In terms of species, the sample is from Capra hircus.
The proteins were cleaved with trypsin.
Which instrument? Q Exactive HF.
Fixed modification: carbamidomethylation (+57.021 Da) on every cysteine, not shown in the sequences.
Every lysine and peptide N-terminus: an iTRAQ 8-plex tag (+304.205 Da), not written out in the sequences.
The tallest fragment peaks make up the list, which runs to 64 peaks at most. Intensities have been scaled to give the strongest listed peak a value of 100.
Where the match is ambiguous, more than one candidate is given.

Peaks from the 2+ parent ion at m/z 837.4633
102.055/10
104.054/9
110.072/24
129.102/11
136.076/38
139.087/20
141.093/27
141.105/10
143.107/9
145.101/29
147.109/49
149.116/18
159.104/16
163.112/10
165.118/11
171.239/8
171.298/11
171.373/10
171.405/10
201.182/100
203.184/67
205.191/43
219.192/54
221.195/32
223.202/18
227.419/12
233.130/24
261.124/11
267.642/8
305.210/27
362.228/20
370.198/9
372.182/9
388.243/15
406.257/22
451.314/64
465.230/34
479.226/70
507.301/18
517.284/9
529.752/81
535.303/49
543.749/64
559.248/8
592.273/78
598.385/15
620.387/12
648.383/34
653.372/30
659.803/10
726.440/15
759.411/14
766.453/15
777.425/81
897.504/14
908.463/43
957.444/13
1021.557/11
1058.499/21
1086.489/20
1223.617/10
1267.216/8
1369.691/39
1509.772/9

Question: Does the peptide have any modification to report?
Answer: None to report.

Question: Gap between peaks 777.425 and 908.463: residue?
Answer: The two peaks differ by 131.038; this matches methionine (M), residue mass 131.040.

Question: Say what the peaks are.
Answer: y(1) 451.314, y(3) 653.372, y(4) 766.453, y(5) 897.504, b(1) 406.257, b(2) 535.303, b(3) 648.383, b(4) 777.425, b(5) 908.463, b(6) 1021.557, b(8) 1223.617, b(2)-H2O 517.284, b(4)-H2O 759.411, a(2) 507.301, a(3) 620.387, immonium E 102.055, immonium M 104.054, intact tag 305.210

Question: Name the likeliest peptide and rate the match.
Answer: {"TELEMLSDK": "secure, 99%"}